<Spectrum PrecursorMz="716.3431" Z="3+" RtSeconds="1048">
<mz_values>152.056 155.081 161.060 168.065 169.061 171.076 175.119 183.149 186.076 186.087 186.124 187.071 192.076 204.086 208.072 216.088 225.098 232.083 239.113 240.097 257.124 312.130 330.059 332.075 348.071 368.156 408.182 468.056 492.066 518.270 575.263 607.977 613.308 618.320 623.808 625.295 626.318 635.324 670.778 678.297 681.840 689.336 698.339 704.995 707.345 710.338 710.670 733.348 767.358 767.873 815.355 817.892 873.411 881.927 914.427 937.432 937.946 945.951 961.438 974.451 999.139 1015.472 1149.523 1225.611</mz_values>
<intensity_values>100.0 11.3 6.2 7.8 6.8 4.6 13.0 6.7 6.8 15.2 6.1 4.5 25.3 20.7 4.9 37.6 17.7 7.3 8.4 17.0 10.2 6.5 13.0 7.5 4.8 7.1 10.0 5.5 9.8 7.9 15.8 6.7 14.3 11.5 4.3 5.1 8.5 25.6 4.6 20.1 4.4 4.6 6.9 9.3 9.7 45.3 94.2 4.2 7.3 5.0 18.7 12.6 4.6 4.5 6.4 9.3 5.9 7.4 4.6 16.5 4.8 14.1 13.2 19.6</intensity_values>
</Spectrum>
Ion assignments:
prec-NH3+++ 710.670
prec-H2O+++ 710.338
y7 678.297
y12 1225.611
y8 815.355
b2-NH3 240.097
internal-GAG 186.087
y12++ 613.308
y10 1015.472
y1 175.119
y16++ 817.892
b2 257.124
y8++ 408.182
y18-NH3++ 937.432
b2-H2O 239.113
y6 518.270
y18++ 945.951
b3-NH3 368.156
y9 914.427
y17-NH3++ 873.411
y17++ 881.927
y13++ 681.840
Best hit: QQQQTGNHPITVHC[+57.0215]SAGAGR
Est. probability: 99%
Formula: C86H139N33O30S
Precursor error: -0.5 ppm
Neutral mass: 2146.007 Da
Order not shown by the fragments: T5-N7, P9-I10, S15-G19

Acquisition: Cleavage enzyme: trypsin. The data were collected using HCD fragmentation.